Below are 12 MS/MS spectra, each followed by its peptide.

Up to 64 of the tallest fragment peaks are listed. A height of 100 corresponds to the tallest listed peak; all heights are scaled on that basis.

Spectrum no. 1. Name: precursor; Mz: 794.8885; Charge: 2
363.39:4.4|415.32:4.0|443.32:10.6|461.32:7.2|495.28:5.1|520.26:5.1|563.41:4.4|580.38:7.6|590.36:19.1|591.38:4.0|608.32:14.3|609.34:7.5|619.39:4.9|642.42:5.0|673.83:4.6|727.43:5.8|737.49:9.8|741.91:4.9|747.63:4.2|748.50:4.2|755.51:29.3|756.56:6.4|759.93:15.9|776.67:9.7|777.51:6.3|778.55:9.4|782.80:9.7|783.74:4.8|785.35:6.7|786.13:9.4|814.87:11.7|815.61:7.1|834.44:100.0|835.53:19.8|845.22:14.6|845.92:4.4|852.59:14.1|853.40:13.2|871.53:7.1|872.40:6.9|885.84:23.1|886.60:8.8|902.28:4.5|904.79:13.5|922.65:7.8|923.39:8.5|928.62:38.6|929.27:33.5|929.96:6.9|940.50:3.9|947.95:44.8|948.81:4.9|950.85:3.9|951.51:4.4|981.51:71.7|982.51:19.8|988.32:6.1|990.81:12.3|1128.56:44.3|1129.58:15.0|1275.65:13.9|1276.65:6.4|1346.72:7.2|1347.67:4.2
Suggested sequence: EIAFFFPEFNAEK - confident, 99%
Theoretical neutral mass: 1587.7609 Da; Cleavages seen: 6 of 12; Neutral mass: 1587.762 Da
Annotation: b(4)-H2O or y(4)-H2O 443.32; a(5) 580.38; b(5)-H2O or y(5)-H2O 590.36; y(5) or b(5) 608.32; y(11)^2 673.83; a(6) 727.43; y(6) or b(6)-H2O 737.49; b(6) 755.51; b(6) iso1 756.56; precursor-H2O^2 786.13; y(7) 834.44; y(7) iso1 835.53; b(7) 852.59; y(8) 981.51; y(8) iso1 982.51; y(9) 1128.56; y(9) iso1 1129.58; y(10) 1275.65; y(10) iso1 1276.65; y(11) 1346.72; y(11) iso1 1347.67

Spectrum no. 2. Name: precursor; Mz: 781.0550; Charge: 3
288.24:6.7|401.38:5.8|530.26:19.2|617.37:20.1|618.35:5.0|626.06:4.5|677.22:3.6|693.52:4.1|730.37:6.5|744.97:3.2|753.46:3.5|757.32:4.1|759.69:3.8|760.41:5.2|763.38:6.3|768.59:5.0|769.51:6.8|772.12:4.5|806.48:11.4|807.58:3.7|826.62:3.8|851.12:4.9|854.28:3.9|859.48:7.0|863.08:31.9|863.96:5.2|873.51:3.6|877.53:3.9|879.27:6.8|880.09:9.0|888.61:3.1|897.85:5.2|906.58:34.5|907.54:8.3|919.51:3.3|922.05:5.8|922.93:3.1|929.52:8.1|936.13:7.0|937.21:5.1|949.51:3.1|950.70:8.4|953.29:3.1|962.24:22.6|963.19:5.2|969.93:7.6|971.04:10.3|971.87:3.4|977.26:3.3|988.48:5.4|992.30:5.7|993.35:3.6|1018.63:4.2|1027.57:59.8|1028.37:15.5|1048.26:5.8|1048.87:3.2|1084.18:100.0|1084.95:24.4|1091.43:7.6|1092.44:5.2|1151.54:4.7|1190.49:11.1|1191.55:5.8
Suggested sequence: VFDANSTQEVVYEEISELIR - confident, 99%
Theoretical neutral mass: 2340.1485 Da; Cleavages seen: 11 of 19; Organism: Magallana gigas; Neutral mass: 2340.143 Da
Annotation: y(2) 288.24; y(4) 530.26; y(5) 617.37; y(5) iso1 618.35; b(12)^2 677.22; y(6) 730.37; b(14)^2 806.48; y(7) 859.48; b(15)^2 863.08; b(16)^2 906.58; b(17)^2 971.04; y(8) 988.48; b(9) 992.30; b(9) iso1 993.35; b(18)^2 1027.57; b(19)^2 1084.18; b(10) 1091.43; b(10) iso1 1092.44; y(9) 1151.54; b(11) 1190.49; b(11) iso1 1191.55

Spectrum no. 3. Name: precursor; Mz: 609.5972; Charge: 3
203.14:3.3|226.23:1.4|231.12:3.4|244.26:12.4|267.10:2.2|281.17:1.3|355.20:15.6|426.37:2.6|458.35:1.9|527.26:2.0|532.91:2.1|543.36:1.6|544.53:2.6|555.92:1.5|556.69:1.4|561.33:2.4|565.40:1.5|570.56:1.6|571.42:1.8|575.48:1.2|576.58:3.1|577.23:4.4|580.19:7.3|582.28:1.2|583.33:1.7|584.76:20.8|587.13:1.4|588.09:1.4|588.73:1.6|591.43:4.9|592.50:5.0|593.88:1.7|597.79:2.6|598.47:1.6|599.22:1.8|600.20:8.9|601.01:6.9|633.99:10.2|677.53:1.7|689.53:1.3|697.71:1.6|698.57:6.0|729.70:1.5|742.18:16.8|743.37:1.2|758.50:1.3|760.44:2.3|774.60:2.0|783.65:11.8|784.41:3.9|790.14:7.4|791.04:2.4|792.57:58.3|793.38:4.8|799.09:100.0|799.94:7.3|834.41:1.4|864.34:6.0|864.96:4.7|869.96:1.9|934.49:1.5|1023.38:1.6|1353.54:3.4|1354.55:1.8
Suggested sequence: VMNSEGEM(ox)TEKSEDPK - fairly confident, 90%
Theoretical neutral mass: 1825.7710 Da; Cleavages seen: 6 of 15; Neutral mass: 1825.770 Da
Annotation: a(2) 203.14; b(2) 231.12; y(2) 244.26; y(9)-H2O^3 or y(9)-NH3^3 355.20; b(5) 561.33; b(6)-H2O 600.20; y(11)^2 633.99; y(12)^2 698.57; y(13)^2 742.18; b(14)-H2O^2 or b(14)-NH3^2 783.65; b(14)^2 792.57; y(14)^2 799.09; y(15)^2 864.34

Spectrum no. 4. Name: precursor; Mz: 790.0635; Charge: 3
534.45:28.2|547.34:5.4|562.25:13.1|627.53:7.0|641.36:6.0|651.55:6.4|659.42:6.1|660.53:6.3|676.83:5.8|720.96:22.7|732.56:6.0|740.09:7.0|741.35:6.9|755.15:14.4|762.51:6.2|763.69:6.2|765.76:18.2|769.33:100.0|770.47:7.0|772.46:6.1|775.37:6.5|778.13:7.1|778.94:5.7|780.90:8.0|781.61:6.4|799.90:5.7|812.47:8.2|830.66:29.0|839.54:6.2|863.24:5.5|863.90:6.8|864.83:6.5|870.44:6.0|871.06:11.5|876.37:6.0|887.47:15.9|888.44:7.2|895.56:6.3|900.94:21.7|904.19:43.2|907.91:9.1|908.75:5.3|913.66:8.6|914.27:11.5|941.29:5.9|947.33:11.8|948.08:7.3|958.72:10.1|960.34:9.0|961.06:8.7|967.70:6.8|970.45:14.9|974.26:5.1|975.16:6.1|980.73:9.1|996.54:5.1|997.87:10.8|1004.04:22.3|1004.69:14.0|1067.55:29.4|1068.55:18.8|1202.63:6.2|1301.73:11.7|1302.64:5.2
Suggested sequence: VYDALPDISLDVPSAYTLMER - confident, 99%
Theoretical neutral mass: 2367.1668 Da; Cleavages seen: 9 of 20; Neutral mass: 2367.169 Da
Annotation: y(9)^2 534.45; b(5) 562.25; b(12)^2 651.55; b(6) 659.42; y(13)^2 741.35; y(6) 812.47; b(8) 887.47; b(8) iso1 888.44; y(16)^2 904.19; b(18)-H2O^2 958.72; y(17)^2 960.34; b(18)^2 967.70; y(8) 970.45; y(9) 1067.55; y(9) iso1 1068.55; b(11) 1202.63; b(12) 1301.73; b(12) iso1 1302.64

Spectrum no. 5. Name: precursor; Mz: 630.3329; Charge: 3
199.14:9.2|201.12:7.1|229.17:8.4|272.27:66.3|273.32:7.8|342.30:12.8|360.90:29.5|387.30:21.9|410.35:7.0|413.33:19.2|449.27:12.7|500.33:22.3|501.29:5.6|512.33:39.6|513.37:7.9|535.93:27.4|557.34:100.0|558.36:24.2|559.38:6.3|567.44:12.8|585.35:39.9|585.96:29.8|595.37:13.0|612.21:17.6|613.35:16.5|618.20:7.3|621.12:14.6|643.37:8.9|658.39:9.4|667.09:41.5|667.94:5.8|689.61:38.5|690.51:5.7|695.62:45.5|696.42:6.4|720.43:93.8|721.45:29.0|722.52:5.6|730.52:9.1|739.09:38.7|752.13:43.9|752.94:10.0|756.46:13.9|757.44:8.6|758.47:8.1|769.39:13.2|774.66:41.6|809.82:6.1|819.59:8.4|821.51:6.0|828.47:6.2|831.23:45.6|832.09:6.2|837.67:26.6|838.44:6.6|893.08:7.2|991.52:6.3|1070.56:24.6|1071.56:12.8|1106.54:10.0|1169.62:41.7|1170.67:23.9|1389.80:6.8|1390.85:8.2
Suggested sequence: DLLAVMIQDAVYGLDPR - confident, 99%
Theoretical neutral mass: 1887.9764 Da; Cleavages seen: 12 of 16; Neutral mass: 1887.977 Da
Annotation: a(2) 201.12; b(2) 229.17; y(2) 272.27; b(3) 342.30; y(6)^2 360.90; y(3) 387.30; y(7)^2 410.35; b(4) 413.33; y(4) 500.33; y(4) iso1 501.29; b(5) 512.33; b(5) iso1 513.37; b(10)^2 535.93; y(5) 557.34; y(5) iso1 558.36; y(10)^2 567.44; b(11)^2 585.35; b(6) 643.37; b(12)^2 667.09; y(12)^2 689.61; b(13)^2 695.62; y(6) 720.43; y(6) iso1 721.45; y(13)^2 739.09; b(14)^2 752.13; b(7) 756.46; b(7) iso1 757.44; y(14)^2 774.66; y(7) 819.59; y(15)^2 831.23; b(10) 1070.56; b(10) iso1 1071.56; b(11) 1169.62; b(11) iso1 1170.67; b(13) 1389.80

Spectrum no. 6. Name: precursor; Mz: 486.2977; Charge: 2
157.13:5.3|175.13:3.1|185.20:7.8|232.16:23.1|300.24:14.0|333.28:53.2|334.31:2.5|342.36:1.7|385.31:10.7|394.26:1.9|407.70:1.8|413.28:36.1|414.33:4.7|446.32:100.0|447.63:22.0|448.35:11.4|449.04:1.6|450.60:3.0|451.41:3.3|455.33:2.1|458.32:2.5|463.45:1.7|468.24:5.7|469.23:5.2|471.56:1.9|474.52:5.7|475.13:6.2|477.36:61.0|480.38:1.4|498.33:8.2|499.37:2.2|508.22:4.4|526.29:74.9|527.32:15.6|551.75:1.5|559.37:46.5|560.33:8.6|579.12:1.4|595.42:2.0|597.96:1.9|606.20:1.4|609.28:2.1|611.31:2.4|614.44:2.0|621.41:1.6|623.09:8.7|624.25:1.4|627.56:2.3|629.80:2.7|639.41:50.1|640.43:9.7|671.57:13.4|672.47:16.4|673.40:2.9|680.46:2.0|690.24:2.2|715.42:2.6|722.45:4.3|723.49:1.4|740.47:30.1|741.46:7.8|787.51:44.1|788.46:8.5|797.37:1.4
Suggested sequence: ALDLILTGR - confident, 99%
Theoretical neutral mass: 970.5811 Da; Cleavages seen: 7 of 8; Neutral mass: 970.581 Da
Annotation: y(1) 175.13; b(2) 185.20; y(2) 232.16; b(3) 300.24; y(3) 333.28; a(4) or y(7)-H2O^2 385.31; b(4) 413.28; b(4) iso1 414.33; y(4) 446.32; precursor-H2O^2 477.36; a(5) 498.33; b(5) 526.29; b(5) iso1 527.32; y(5) 559.37; y(5) iso1 560.33; b(6) 639.41; b(6) iso1 640.43; y(6) 672.47; y(6) iso1 673.40; b(7)-H2O 722.45; b(7)-H2O iso1 723.49; b(7) 740.47; b(7) iso1 741.46; y(7) 787.51; y(7) iso1 788.46

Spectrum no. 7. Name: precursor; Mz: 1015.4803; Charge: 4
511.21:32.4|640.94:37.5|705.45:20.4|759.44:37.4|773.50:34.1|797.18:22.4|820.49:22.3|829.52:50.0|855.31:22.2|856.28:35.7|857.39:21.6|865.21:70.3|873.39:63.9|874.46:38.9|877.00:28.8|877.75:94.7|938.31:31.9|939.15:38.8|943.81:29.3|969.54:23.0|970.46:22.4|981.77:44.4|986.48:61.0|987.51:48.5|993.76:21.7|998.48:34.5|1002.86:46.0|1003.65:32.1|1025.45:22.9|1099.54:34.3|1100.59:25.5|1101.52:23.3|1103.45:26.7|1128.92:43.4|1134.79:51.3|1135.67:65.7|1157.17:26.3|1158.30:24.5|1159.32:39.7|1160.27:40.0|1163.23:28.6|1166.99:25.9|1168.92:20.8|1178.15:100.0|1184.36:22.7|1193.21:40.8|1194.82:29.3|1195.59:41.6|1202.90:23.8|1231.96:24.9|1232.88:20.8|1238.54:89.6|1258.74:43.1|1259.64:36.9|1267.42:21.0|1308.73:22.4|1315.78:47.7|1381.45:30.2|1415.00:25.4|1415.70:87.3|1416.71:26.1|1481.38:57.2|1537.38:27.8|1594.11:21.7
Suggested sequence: PEPEHM(ox)EEGEVETFAFQAEIAQLMSLIINTFYSNK - fairly confident, 85%
Theoretical neutral mass: 4057.8965 Da; Cleavages seen: 14 of 34; Neutral mass: 4057.892 Da
Annotation: y(4) 511.21; b(11)^2 640.94; b(12)^2 705.45; y(6) 759.44; b(14)^2 829.52; y(7)-H2O 855.31; y(7) 873.39; y(7) iso1 874.46; b(16)^2 938.31; y(8)-NH3 969.54; y(8) 986.48; y(8) iso1 987.51; b(17)^2 1002.86; y(9) 1099.54; y(9) iso1 1100.59; y(20)-H2O^2 1157.17; b(20)^2 1159.32; b(21)^2 1194.82; y(31)^3 1202.90; b(22)^2 1258.74; b(27)^2 1537.38; b(28)^2 1594.11

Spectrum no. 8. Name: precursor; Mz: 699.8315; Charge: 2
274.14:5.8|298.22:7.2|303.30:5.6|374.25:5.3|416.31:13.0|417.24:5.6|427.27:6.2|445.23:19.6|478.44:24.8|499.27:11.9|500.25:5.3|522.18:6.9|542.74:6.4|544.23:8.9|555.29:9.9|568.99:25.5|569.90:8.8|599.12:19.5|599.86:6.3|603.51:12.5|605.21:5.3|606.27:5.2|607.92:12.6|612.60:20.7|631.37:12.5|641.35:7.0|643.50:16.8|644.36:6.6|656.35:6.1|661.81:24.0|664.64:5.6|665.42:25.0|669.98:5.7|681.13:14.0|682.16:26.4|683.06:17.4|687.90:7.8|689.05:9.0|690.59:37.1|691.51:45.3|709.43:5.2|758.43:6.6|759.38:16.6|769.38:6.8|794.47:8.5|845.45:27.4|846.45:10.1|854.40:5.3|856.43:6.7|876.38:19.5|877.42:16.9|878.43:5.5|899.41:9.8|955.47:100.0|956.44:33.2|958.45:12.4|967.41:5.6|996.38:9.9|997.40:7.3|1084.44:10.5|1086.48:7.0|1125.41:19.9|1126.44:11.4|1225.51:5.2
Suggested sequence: IC(cam)ESDGTNYLVK - confident, 99%
Theoretical neutral mass: 1397.6497 Da; Cleavages seen: 5 of 11; Neutral mass: 1397.648 Da
Annotation: b(2) 274.14; y(4) 522.18; b(5) 605.21; y(11)^2 643.50; precursor-H2O^2 690.59; y(7) 794.47; y(9) 996.38; y(9) iso1 997.40; y(10) 1125.41; y(10) iso1 1126.44

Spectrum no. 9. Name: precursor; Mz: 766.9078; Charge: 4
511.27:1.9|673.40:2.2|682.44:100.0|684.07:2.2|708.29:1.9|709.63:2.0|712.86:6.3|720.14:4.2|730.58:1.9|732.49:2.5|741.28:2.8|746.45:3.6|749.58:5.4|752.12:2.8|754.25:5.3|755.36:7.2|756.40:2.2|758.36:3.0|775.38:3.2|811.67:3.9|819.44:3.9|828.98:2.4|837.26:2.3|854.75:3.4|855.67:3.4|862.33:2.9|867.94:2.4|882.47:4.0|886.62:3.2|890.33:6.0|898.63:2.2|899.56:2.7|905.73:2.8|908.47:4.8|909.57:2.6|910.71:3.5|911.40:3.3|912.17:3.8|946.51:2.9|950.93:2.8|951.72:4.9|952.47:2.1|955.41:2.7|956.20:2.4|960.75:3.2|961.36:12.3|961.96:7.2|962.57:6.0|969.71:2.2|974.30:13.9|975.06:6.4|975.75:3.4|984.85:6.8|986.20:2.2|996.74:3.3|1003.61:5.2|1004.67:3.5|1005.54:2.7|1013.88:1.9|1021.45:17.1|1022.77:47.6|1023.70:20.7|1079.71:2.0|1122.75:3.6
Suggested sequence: LAEEHQISLPPEVYIEVLETAIKDAEK - fairly confident, 90%
Theoretical neutral mass: 3063.6016 Da; Cleavages seen: 4 of 26; Neutral mass: 3063.602 Da
Annotation: y(18)^3 682.44; b(6) 708.29; b(8) 908.47; b(8) iso1 909.57; y(17)^2 974.30; b(9) 1021.45; y(18)^2 1022.77

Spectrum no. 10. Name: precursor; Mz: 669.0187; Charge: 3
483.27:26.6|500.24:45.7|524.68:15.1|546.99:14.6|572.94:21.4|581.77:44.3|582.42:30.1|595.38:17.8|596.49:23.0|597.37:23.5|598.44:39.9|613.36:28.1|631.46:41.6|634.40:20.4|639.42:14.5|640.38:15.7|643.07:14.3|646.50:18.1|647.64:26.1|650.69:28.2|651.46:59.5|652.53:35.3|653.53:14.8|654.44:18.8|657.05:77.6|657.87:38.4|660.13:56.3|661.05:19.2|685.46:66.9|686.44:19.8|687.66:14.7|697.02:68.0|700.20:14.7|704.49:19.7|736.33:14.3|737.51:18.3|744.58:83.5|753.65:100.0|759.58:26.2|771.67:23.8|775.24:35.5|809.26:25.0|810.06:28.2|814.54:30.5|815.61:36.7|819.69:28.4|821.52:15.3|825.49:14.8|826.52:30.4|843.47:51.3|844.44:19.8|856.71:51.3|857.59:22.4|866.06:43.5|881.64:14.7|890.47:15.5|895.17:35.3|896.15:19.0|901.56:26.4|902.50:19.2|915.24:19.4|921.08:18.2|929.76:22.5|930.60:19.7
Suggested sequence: GTNNILMVGGFSESPLLQK - confident, 99%
Theoretical neutral mass: 2004.0350 Da; Cleavages seen: 9 of 18; Neutral mass: 2004.034 Da
Annotation: b(5)-NH3 or y(4)-H2O 483.27; b(5) 500.24; y(11)^2 581.77; b(6)-H2O 595.38; b(12)^2 596.49; y(5) 598.44; b(6) 613.36; y(12)^2 631.46; y(6) 685.46; y(6) iso1 686.44; y(13)^2 697.02; b(14)^2 704.49; y(14)^2 753.65; y(7) 814.54; b(8)-H2O 825.49; b(8) 843.47; b(8) iso1 844.44; b(17)^2 866.06; y(8) 901.56; y(8) iso1 902.50

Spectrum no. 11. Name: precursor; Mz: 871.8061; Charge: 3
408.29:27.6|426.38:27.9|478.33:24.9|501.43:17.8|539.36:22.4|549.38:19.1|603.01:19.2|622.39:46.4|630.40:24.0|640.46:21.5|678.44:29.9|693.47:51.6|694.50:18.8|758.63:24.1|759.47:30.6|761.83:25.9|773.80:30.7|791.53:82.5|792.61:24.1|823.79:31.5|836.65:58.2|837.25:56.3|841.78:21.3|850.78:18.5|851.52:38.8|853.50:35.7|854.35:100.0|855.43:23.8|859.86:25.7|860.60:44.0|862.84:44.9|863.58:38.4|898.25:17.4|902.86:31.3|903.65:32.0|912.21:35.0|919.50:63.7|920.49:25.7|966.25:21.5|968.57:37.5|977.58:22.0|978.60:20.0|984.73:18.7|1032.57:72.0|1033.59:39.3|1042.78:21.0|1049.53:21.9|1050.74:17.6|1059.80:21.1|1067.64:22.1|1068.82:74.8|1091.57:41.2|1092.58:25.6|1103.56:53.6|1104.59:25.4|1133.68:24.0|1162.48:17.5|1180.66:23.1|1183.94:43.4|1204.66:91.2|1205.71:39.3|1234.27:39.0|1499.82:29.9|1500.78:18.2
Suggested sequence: LSVGPQTWVVLNDINSVLEAMVTK - fairly confident, 90%
Theoretical neutral mass: 2612.3884 Da; Cleavages seen: 14 of 23; Neutral mass: 2612.396 Da
Annotation: y(4) 478.33; y(5) 549.38; y(11)^2 603.01; y(6) 678.44; b(14)^2 761.83; y(14)^2 773.80; y(7) 791.53; y(7) iso1 792.61; y(15)^2 823.79; b(16)-H2O^2 853.50; b(16)^2 862.84; b(17)^2 912.21; y(17)^2 966.25; b(9) or b(18)^2 968.57; y(9) 977.58; b(10)-H2O 1049.53; b(20)-H2O^2 1059.80; b(10) 1067.64; b(20)^2 1068.82; y(10) 1091.57; y(10) iso1 1092.58; b(11) 1180.66; b(22)^2 1183.94; y(11) 1204.66; y(11) iso1 1205.71; b(23)^2 1234.27

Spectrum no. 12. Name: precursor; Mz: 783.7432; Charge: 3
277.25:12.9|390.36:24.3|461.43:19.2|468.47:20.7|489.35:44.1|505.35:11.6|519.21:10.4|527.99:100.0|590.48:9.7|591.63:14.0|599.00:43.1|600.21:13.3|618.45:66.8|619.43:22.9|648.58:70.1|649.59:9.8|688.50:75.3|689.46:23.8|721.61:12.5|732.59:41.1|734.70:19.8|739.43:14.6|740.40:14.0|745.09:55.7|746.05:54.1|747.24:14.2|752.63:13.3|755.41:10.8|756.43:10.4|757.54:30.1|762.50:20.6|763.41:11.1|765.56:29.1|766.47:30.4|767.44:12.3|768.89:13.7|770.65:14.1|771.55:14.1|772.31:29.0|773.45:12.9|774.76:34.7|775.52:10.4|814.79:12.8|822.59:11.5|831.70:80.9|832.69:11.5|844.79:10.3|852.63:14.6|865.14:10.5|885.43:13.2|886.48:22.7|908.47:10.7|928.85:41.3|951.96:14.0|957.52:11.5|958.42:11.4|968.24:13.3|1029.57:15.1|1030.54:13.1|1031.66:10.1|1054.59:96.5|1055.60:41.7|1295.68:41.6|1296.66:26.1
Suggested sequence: ELLQDHSMLEVPAVVPELSSR - fairly confident, 90%
Theoretical neutral mass: 2348.2046 Da; Cleavages seen: 5 of 20; Neutral mass: 2348.208 Da
Annotation: y(10)^2 527.99; b(10)^2 599.00; b(11)^2 648.58; y(6) 688.50; y(6) iso1 689.46; b(13)^2 732.59; b(15)-H2O^2 822.59; b(15)^2 831.70; y(8) 886.48; y(9) 957.52; y(10) 1054.59; y(10) iso1 1055.60; b(11) 1295.68; b(11) iso1 1296.66

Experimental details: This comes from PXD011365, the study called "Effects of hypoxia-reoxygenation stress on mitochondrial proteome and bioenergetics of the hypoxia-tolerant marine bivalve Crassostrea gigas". Sample origin: Magallana gigas. Gill mitochondria isolated; total proteins separated by 1D PAGE and in-gel trypsin digested (LTQ Orbitrap Classic), or phosphoproteins enriched with Pro-Q Diamond, short 1D PAGE cleanup, in-gel digestion, StageTips; C18 nanoLC, data-dependent CID MS/MS on LTQ Orbitrap Velos. Proteins were subjected to digestion with trypsin. MS2 resolution: low (0.5 m/z tolerance).